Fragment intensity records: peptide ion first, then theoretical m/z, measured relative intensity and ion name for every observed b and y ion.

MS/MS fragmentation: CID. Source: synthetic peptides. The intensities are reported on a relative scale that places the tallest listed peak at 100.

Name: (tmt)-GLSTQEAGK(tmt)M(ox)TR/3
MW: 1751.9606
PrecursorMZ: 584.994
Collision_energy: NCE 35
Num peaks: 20
175.12 8 y1
276.17 12 y2
287.19 2 b1
400.28 10 b2
419.24 5 y5^2+
423.20 100 y3
454.76 92 y6^2+
487.31 20 b3
519.28 8 y7^2+
588.36 8 b4
633.84 2 y9^2+
665.89 35 b9^2+
677.35 10 y10^2+
716.41 18 b5
733.90 10 y11^2+
739.41 35 b10^2+
780.46 5 y4
789.93 38 b11^2+
845.46 58 b6
916.49 5 b7

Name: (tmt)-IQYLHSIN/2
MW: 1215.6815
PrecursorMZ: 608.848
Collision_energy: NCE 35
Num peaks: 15
333.18 1 y3
343.25 7 b1
437.72 1 y7^2+
442.76 31 b5^2+
470.24 8 y4
471.31 8 b2
486.28 100 b6^2+
542.82 38 b7^2+
583.32 2 y5
634.38 7 b3
746.38 2 y6
747.46 33 b4
874.44 2 y7
884.52 15 b5
971.55 4 b6

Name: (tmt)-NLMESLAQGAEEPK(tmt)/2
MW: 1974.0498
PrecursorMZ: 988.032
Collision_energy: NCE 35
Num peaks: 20
376.28 23 y1
473.33 100 y2
529.79 5 y8^2+
586.33 2 y9^2+
588.34 17 b3
602.37 2 y3
694.37 2 y11^2+
717.38 5 b4
731.41 1 y4
759.89 2 y12^2+
802.45 1 y5
816.43 16 y13^2+
859.47 5 y6
917.50 12 b6
1058.57 40 y8
1244.65 1 b10
1258.68 12 y10
1387.73 37 y11
1502.74 40 b12
1599.79 2 b13

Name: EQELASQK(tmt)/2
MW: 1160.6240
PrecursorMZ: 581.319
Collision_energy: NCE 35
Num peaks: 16
258.11 4 b2
331.71 2 y4^2+
376.28 63 y1
387.15 6 b3
388.25 5 y5^2+
452.77 10 y6^2+
500.24 9 b4
504.33 43 y2
516.80 8 y7^2+
571.27 58 b5
591.37 100 y3
658.30 11 b6
662.40 45 y4
775.49 14 y5
786.36 11 b7
904.53 11 y6

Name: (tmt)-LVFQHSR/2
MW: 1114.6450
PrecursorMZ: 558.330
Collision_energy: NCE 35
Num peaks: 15
175.12 29 y1
262.15 8 y2
343.25 54 b1
387.21 3 y6^2+
399.21 15 y3
427.76 36 b5^2+
442.32 41 b2
471.27 56 b6^2+
527.27 90 y4
589.39 24 b3
674.34 53 y5
717.45 88 b4
773.41 100 y6
854.51 31 b5
941.54 73 b6

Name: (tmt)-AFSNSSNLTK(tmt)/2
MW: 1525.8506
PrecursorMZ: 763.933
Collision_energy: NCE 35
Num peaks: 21
301.21 65 b1
376.28 96 y1
439.76 2 y6^2+
448.28 54 b2
477.32 77 y2
535.31 40 b3
540.30 10 y8^2+
590.41 60 y3
613.83 6 y9^2+
649.35 54 b4
704.45 40 y4
736.38 50 b5
791.48 44 y5
823.41 33 b6
878.51 58 y6
937.46 62 b7
992.56 42 y7
1050.54 62 b8
1079.59 92 y8
1151.59 67 b9
1226.66 100 y9

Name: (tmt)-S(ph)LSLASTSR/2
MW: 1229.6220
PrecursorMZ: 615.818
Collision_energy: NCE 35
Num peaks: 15
175.12 4 y1
262.15 2 y2
363.20 5 y3
397.17 16 b1
450.23 18 y4
510.25 1 b2
521.27 100 y5
597.28 9 b3
634.35 17 y6
710.37 5 b4
721.38 21 y7
781.41 17 b5
834.47 34 y8
868.44 2 b6
1056.52 1 b8

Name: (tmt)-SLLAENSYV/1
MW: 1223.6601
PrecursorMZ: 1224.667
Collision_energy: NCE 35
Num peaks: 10
430.29 21 b2
543.37 47 b3
614.41 52 b4
682.30 1 y6
743.45 80 b5
795.39 1 y7
857.49 77 b6
908.47 3 y8
944.53 97 b7
1107.59 100 b8

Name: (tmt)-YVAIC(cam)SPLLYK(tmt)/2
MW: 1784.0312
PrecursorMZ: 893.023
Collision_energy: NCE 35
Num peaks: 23
376.28 23 y1
393.23 19 b1
475.30 5 y6^2+
492.30 25 b2
539.34 30 y2
555.31 2 y7^2+
563.34 40 b3
652.42 21 y3
676.42 35 b4
696.91 2 y10^2+
765.51 5 y4
836.45 23 b5
862.56 100 y5
923.49 40 b6
949.59 18 y6
1020.54 2 b7
1109.62 35 y7
1133.62 16 b8
1222.71 14 y8
1246.71 12 b9
1293.74 18 y9
1392.81 9 y10
1409.77 5 b10

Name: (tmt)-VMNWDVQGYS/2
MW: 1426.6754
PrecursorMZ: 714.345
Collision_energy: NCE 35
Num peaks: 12
269.11 12 y2
326.13 6 y3
454.19 35 y4
460.28 6 b2
553.26 6 y5
574.32 6 b3
668.29 18 y6
760.40 18 b4
875.43 24 b5
974.50 100 b6
1102.56 65 b7
1159.58 82 b8

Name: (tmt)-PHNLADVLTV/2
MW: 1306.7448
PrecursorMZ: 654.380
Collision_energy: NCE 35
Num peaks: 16
219.13 3 y2
332.22 4 y3
381.73 1 b5^2+
439.24 22 b6^2+
464.28 1 b2
488.77 98 b7^2+
545.32 68 b8^2+
546.31 6 y5
578.32 4 b3
595.84 100 b9^2+
617.35 3 y6
691.41 2 b4
762.45 4 b5
877.47 5 b6
976.54 15 b7
1089.63 11 b8

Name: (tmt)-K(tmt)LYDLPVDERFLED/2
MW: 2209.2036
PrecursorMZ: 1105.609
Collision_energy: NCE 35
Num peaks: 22
587.43 10 b1
679.34 8 y5
700.51 5 b2
701.92 4 b8^2+
766.44 1 b9^2+
808.38 59 y6
844.49 6 b10^2+
863.58 6 b3
918.03 3 b11^2+
923.41 3 y7
974.57 4 b12^2+
978.60 100 b4
1022.48 1 y8
1039.09 20 b13^2+
1119.53 6 y9
1232.62 57 y10
1287.81 3 b7
1347.64 3 y11
1402.83 55 b8
1510.71 3 y12
1531.88 3 b9
1623.79 4 y13